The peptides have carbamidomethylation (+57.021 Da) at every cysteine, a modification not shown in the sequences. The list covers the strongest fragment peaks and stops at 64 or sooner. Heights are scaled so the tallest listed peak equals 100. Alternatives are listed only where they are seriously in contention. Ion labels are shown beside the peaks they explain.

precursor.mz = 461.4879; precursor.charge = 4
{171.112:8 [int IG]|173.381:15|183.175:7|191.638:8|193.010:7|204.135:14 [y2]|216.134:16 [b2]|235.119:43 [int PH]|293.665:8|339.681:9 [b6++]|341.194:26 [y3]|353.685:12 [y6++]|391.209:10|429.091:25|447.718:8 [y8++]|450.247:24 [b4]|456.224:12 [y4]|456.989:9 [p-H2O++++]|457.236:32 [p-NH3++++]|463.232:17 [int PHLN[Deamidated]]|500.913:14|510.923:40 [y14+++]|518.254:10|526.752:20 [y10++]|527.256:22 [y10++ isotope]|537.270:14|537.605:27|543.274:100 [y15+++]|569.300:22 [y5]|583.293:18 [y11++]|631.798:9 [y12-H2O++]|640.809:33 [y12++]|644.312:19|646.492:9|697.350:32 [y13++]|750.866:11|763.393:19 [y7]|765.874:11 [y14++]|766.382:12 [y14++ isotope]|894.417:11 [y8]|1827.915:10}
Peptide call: SKPHLN[Deamidated]IGTMGHIDHGK (0.99)
Formula: C79H127N25O24S
Error: +1.0 ppm
Intensity explained: 75%
Bonds covered: 13 of 16
Protein: Elongation factor Tu (tuf, A0A0D8FWX0)
Protein positions: 9-25

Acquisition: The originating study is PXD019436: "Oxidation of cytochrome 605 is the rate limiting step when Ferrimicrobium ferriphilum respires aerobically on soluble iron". Origin (species): Ferrimicrobium acidiphilum DSM 19497. The proteins underwent trypsin digestion. Instrument: Orbitrap Fusion, HCD.